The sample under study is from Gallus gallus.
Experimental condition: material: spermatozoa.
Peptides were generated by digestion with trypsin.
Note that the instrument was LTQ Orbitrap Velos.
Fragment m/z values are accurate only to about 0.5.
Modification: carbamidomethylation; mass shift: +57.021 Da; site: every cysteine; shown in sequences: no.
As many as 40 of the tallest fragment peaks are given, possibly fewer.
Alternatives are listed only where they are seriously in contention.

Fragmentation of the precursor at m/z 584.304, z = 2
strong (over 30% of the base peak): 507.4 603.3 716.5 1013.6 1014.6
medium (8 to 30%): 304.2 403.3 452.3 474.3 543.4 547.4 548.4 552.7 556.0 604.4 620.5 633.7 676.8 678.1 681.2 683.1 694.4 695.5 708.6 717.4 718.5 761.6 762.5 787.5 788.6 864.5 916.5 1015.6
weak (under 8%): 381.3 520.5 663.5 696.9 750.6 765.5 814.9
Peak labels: [(304.2, "y2"), (403.3, "y3"), (474.3, "y4"), (603.3, "y5"), (716.5, "y6"), (787.5, "y7"), (916.5, "y8"), (1013.6, "y9"), (507.4, "y9++"), (556.0, "y10++"), (381.3, "b4"), (452.3, "b5"), (694.4, "b7"), (765.5, "b8"), (864.5, "b9"), (547.4, "b6-H2O"), (604.4, "y5 13C"), (717.4, "y6 13C"), (788.6, "y7 13C"), (1014.6, "y9 13C")]
Matches:
1. GPPEALEAVER (0.99)
Formula: C50H82N14O18
Theoretical neutral mass: 1166.5932 Da
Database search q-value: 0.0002
Protein's organism: Gallus gallus
Residues whose order the peaks leave open: E10-R11